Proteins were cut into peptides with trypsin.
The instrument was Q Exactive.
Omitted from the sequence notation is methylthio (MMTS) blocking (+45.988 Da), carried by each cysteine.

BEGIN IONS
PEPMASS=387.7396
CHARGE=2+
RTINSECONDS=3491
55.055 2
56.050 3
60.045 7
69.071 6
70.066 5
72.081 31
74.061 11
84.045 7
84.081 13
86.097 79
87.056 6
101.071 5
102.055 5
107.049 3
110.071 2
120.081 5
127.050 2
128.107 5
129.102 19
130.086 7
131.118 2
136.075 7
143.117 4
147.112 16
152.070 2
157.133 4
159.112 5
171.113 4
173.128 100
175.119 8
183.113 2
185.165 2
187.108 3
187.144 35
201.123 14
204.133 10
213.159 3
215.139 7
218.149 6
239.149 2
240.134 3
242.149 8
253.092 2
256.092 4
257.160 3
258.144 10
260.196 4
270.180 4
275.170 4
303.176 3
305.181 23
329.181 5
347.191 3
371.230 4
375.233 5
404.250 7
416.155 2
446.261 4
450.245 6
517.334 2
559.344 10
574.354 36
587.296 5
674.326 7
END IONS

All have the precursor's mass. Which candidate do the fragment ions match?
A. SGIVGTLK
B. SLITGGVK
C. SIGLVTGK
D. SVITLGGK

C, namely SIGLVTGK.

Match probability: 99%
Marked peaks: 60.045 [a1], 72.081 [Imm-V], 74.061 [Imm-T], 84.081 [Imm-K-NH3], 86.097 [Imm-L/I], 129.102 [y1-H2O], 130.086 [y1-NH3], 143.117 [internal IG-CO], 147.112 [y1], 171.113 [internal IG], 173.128 [a2], 183.113 [b2-H2O], 185.165 [internal LV-CO], 187.108 [y2-NH3], 201.123 [b2], 204.133 [y2], 213.159 [internal LV], 240.134 [b3-H2O], 258.144 [b3], 270.180 [internal GLV], 305.181 [y3], 371.230 [b4], 404.250 [y4], 517.334 [y5], 574.354 [y6]